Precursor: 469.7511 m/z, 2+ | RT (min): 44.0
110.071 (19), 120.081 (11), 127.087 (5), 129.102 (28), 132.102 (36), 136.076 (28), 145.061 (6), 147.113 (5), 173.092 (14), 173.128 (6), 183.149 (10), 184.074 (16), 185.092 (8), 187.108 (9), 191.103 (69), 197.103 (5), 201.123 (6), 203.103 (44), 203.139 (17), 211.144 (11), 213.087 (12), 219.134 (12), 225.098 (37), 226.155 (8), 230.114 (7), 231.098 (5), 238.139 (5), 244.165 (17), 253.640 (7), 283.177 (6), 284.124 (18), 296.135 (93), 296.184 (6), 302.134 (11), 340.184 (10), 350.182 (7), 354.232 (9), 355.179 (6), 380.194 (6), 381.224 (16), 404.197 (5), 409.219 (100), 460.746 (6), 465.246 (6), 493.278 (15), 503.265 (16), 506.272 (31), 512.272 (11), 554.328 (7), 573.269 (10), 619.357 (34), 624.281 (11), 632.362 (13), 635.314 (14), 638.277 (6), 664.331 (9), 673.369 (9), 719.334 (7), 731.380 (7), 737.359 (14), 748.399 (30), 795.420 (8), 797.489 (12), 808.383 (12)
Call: SHAIPIETA
Conf.: 0.99
Modifications: none | Elemental formula: C41H67N11O14 | Intensity explained: 55% | Bond coverage: 6 of 8 | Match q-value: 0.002 | Protein match: Phospholipase ABHD3 (ABHD3, Q8WU67) | Location: 351-359 | Order taken from the database: S1-H2, T8-A9
Peak identities: 110.07: H immonium, 173.09: y2-H2O, 183.15: internal-IP-CO, 191.10: y2, 197.10: a2, 203.10: internal-ET-CO, 211.14: internal-IP, 213.09: internal-ET-H2O, 225.10: b2, 231.10: internal-ET, 253.64: b5 2+, 296.14: b3, 302.13: y3-H2O, 340.18: internal-PIE, 381.22: a4, 409.22: b4, 460.75: prec-H2O 2+, 506.27: b5, 512.27: y5-H2O, 619.36: b6, 748.40: b7

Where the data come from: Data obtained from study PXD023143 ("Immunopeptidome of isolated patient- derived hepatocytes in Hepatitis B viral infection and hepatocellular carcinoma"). In terms of species, the sample is from Homo sapiens. The workflow contained no protease digestion step. Instrument = Orbitrap Fusion Lumos; fragmentation = HCD.